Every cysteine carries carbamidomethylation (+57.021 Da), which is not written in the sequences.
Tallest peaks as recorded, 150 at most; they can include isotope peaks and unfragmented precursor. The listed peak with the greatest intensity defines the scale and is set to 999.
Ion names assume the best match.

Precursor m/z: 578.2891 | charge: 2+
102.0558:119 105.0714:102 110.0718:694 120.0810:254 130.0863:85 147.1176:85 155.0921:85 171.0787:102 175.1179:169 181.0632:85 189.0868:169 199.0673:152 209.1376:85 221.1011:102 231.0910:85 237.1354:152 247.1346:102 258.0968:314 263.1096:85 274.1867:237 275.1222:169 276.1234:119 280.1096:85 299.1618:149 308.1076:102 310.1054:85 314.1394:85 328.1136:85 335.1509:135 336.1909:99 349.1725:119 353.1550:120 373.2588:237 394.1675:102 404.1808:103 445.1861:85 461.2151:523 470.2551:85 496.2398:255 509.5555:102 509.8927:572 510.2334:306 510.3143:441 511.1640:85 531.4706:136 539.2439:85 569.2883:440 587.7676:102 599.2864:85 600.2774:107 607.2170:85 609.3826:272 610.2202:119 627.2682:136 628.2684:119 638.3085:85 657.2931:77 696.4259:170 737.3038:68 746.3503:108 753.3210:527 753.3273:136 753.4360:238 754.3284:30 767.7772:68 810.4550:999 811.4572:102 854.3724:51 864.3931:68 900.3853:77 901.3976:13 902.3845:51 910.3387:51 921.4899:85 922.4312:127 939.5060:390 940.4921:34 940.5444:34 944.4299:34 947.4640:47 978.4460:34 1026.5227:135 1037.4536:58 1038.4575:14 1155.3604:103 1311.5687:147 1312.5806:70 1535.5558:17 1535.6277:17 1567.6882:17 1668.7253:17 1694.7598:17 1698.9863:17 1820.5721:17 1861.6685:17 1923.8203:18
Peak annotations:
m/z 175.1179: y1 +R
m/z 274.1867: y2 +V
m/z 373.2588: y3 +V
m/z 510.3143: y4 +H
m/z 609.3826: y5 +V
m/z 696.4259: y6 +S
m/z 753.4360: y7 +G
m/z 810.4550: y8 +G
m/z 939.5060: y9 +E
m/z 470.2551: y9++
m/z 1026.5227: y10 +S
m/z 921.4899: y9-H2O
m/z 199.0673: b2-H2O
m/z 328.1136: b3-H2O
m/z 864.3931: b9-H2O
m/z 102.0558: a1
m/z 189.0868: a2
m/z 569.2883: prec-H2O++
m/z 110.0718: imm H
m/z 811.4572: y8 iso1
Call: ESEGGSVHVVR
How sure: 99%
Mods: none; Precursor mass error: -3.8 ppm; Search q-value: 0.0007; Termini: one end was not made by the enzyme

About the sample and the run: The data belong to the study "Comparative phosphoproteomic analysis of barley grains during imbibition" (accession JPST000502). Sample conditions: organism: Hordeum vulgare; strain: Golden Promise; material: embryo; extract: phosphopeptide enrichment (HAMMOC, titania). Peptides were produced with trypsin as the protease. The mass spectrometer used for acquisition was TripleTOF 5600.